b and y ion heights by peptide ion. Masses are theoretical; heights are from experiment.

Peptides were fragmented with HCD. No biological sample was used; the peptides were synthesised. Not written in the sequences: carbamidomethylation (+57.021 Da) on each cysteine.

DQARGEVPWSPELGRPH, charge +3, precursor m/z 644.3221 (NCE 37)
156.077 27 y1
244.093 5 b2
253.130 17 y2
290.172 1 y5++
315.130 1 b3
329.151 3 b6++
354.693 2 y6++
378.685 4 b7++
403.219 42 y7++
409.231 3 y3
427.212 14 b8++
446.735 4 y8++
466.252 35 y4
471.231 6 b4
520.251 2 b9++
528.253 2 b5
563.767 4 b10++
579.336 59 y5
657.295 63 b6
708.379 37 y6
756.363 94 b7
805.432 100 y7
853.416 2 b8
892.464 33 y8
1039.496 10 b9
1078.543 7 y9
1126.528 11 b10
1175.596 2 y10

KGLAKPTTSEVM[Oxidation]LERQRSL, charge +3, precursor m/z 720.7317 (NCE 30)
186.124 3 b2
299.208 10 b3
330.201 6 y5++
370.245 27 b4
498.340 31 b5
574.316 7 y9++
682.354 1 y11++
732.877 1 y12++
751.400 3 b14++
783.401 3 y13++
831.928 100 y14++
895.975 15 y15++
931.494 13 y16++
988.036 3 y17++
1016.546 10 y18++

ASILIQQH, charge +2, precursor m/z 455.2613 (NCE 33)
156.077 70 y1
159.076 23 b2
263.143 2 y4++
272.160 22 b3
284.135 40 y2
319.685 4 y5++
376.227 1 y6++
385.245 11 b4
412.194 38 y3
525.278 100 y4
638.362 92 y5
751.446 12 y6
838.478 3 y7

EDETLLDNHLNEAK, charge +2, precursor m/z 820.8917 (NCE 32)
147.113 26 y1
218.150 48 y2
245.077 45 b2
347.193 11 y3
374.119 33 b3
413.214 5 y7++
461.235 48 y4
470.728 4 y8++
475.167 29 b4
527.270 17 y9++
574.320 35 y5
583.812 16 y10++
588.251 14 b5
634.336 20 y11++
698.857 11 y12++
701.335 3 b6
711.378 30 y6
756.370 6 y13++
816.362 2 b7
825.421 44 y7
930.405 2 b8
940.448 89 y8
1053.532 100 y9
1067.464 7 b9
1166.616 38 y10
1180.548 6 b10
1267.664 21 y11
1294.591 6 b11
1396.707 5 y12
1423.634 7 b12
1494.671 4 b13

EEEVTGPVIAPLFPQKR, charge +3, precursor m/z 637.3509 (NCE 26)
175.119 2 y1
259.092 12 b2
388.135 12 b3
443.269 10 y7++
478.787 7 y8++
487.203 3 b4
528.325 9 y4
535.329 7 y9++
588.251 1 b5
633.390 29 y11++
645.273 2 b6
661.901 60 y12++
675.394 4 y5
712.425 100 y13++
761.959 22 y14++
788.478 2 y6
826.480 24 y15++
841.394 3 b8
885.531 53 y7
956.568 25 y8
1069.652 8 y9